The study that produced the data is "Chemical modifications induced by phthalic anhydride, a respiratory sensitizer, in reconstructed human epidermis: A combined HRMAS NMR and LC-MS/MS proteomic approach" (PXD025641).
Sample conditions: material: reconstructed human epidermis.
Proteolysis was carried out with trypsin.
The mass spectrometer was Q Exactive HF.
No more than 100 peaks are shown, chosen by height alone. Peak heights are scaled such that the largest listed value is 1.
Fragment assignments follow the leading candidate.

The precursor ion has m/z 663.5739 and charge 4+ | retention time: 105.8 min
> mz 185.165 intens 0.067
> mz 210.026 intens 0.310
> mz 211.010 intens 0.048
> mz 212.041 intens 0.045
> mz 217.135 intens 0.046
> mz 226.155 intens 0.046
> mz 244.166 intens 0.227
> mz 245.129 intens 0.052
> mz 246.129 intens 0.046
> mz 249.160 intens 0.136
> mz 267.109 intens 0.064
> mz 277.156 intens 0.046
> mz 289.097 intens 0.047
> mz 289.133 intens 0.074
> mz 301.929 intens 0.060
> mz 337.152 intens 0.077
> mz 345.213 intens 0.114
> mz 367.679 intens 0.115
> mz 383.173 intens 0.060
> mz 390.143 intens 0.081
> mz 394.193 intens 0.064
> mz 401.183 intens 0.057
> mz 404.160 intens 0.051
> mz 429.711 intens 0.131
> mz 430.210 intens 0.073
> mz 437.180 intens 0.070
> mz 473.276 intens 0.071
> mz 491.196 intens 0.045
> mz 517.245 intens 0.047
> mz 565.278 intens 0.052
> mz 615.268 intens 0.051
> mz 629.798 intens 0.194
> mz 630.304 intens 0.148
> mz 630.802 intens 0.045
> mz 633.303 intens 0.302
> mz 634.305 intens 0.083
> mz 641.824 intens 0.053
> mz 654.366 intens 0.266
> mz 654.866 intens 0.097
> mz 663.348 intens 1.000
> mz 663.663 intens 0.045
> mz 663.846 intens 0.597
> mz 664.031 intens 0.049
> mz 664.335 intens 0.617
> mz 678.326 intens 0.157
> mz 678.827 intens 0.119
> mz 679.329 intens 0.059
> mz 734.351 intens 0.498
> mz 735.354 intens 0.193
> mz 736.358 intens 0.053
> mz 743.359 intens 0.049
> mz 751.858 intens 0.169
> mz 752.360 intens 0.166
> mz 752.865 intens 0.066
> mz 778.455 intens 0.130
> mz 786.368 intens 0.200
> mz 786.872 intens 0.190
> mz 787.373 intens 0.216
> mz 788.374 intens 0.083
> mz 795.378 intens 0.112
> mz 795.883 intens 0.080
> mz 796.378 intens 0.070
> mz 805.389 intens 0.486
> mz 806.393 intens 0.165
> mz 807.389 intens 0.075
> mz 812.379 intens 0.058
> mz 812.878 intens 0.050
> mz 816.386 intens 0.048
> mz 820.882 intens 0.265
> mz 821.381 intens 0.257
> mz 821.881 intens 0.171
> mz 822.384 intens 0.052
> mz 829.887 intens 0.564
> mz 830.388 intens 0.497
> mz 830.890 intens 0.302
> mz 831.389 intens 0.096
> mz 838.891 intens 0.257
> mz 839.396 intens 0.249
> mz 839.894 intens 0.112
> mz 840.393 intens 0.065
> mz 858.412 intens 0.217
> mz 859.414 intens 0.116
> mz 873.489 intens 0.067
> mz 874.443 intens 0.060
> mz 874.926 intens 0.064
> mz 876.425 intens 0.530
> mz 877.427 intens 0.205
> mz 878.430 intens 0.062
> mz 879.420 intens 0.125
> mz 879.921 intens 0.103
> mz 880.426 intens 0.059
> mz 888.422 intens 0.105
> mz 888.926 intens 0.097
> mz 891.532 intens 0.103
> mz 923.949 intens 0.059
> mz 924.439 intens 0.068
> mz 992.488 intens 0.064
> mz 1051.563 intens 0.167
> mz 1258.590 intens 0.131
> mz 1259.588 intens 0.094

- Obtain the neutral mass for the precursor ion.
  The m/z less the proton mass (1.00728), all multiplied by 4, is 2650.266 Da.

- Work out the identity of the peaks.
  244.166 = y2 | 345.213 = y3 | 473.276 = y4 | 633.303 = y5 | 734.351 = y6 | 367.679 = y6^2+ | 805.389 = y7 | 876.425 = y8 | 289.133 = b2 | 404.160 = b3 | 517.245 = b4 | 992.488 = b8 | 565.278 = b9^2+ | 1258.590 = b10 | 629.798 = b10^2+ | 678.326 = b11^2+ | 751.858 = b12^2+ | 795.378 = b13^2+ | 838.891 = b14^2+ | 888.422 = b15^2+ | 923.949 = b16^2+ | 226.155 = y2-H2O | 787.373 = y7-H2O | 394.193 = y7-H2O^2+ | 858.412 = y8-H2O | 429.711 = y8-H2O^2+ | 786.368 = b13-H2O^2+ | 829.887 = b14-H2O^2+ | 217.135 = int. PF-CO | 245.129 = int. PF | 267.109 = int. HE | 289.097 = int. C(+57.02)Q | 390.143 = int. TC(+57.02)Q | 491.196 = int. TC(+57.02)QT | 430.210 = y8-H2O^2+ isotope | 630.304 = b10^2+ isotope | 630.802 = b10^2+ 2nd isotope | 634.305 = y5 isotope | 678.827 = b11^2+ isotope | 679.329 = b11^2+ 2nd isotope | 735.354 = y6 isotope | 736.358 = y6 2nd isotope | 752.360 = b12^2+ isotope | 752.865 = b12^2+ 2nd isotope | 786.872 = b13-H2O^2+ isotope | 788.374 = y7-H2O isotope | 795.883 = b13^2+ isotope | 796.378 = b13^2+ 2nd isotope | 806.393 = y7 isotope | 830.388 = b14-H2O^2+ isotope | 830.890 = b14-H2O^2+ 2nd isotope | 831.389 = b14-H2O^2+ 3rd isotope | 839.396 = b14^2+ isotope | 839.894 = b14^2+ 2nd isotope | 840.393 = b14^2+ 3rd isotope | 859.414 = y8-H2O isotope | 877.427 = y8 isotope | 878.430 = y8 2nd isotope | 888.926 = b15^2+ isotope | 1259.588 = b10 isotope

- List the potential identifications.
  1. C(+57.02)KDLNTFLHEPFSSVAATC(+57.02)QTPK | 99%

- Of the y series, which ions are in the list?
  y2, y3, y4, y5, y6, y7 and y8.

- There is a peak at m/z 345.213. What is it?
  Assignment for m/z 345.213: y3, i.e. the last 3 residues (TPK), charge 1+.